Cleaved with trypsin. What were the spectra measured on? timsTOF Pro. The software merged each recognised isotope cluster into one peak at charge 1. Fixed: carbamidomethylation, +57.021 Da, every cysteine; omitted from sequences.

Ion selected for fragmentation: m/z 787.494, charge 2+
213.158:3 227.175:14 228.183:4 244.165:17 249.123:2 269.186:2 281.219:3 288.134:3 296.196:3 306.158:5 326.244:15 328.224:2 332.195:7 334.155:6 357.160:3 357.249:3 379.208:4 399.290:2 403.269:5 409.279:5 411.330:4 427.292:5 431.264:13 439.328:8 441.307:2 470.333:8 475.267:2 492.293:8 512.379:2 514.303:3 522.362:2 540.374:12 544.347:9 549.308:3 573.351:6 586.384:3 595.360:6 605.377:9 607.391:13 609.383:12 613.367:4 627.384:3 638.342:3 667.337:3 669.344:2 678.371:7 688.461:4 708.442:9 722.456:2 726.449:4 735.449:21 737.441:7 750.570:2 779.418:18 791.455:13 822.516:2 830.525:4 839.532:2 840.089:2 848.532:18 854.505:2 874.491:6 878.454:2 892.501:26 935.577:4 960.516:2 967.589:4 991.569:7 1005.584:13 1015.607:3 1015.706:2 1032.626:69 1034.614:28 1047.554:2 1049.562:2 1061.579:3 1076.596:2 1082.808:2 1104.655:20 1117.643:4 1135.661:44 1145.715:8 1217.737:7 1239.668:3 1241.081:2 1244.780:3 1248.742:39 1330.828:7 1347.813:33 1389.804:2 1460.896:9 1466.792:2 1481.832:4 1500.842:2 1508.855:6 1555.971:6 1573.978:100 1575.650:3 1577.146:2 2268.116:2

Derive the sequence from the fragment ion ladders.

Precursor m/z = 787.494, charge = 2+, neutral mass = 1572.973 Da.

The y series is read from the C-terminus and starts from water plus a proton (19.018):
y2 244.165: +225.147 = a gap that may be K + P (this step gives no order)
y3 357.249: +113.084 = L/I
y4 470.333: +113.084 = L/I
y5 607.391: +137.058 = H
y6 735.449: +128.058 = Q
y7 848.532: +113.083 = L/I
y8 1034.614: +186.082 = W
y9 1135.661: +101.047 = T
y10 1248.742: +113.081 = L/I
y11 1347.813: +99.071 = V
y12 1460.896: +113.083 = L/I
MH+ minus the last y ion: 113.08 = L/I

Series: b; read from: N-terminus; start: a proton (1.007):
b2 227.175: +226.168 = maybe L/I + L/I
b3 326.244: +99.069 = V
b4 439.328: +113.084 = L/I
b5 540.374: +101.046 = T
b6 726.449: +186.075 = W
b7 839.532: +113.083 = L/I
b8 967.589: +128.057 = Q
b9 1104.655: +137.066 = H
b10 1217.737: +113.082 = L/I
b11 1330.828: +113.091 = L/I
Delta mass, final b ion to full peptide (MH+ minus water): 225.14 = a gap that may be K + P (this step gives no order)

That gives LLVLTWLQHLL[225.147]; these steps do not settle the rest. L stands for leucine or isoleucine, which have the same mass.

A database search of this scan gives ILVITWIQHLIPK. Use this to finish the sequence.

PK accounts for the 225.147 gap (calc. 225.148).
Calculated mass 1572.976 Da; observed 1572.973 Da.

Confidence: 0.99
Fragment matches:
ion	m/z
parent	1573.978
y9	1135.661
y10	1248.742
y11	1347.813
y8	1034.614
y6	735.449
b9	1104.655
y7	848.532
y2	244.165
b3	326.244
b2	227.175
y5	607.391
b5	540.374
y12	1460.896
b6-H2O	708.442
y4	470.333
b4	439.328
internal IQHL	492.293
b10	1217.737
b11	1330.828
internal LVIT	427.292
internal IQH	379.208
y9-H2O	1117.643
b8	967.589
a4	411.330
b6	726.449
y3	357.249
internal TW	288.134
internal ITWI	514.303
internal LV	213.158
b5-H2O	522.362
b7	839.532
a5	512.379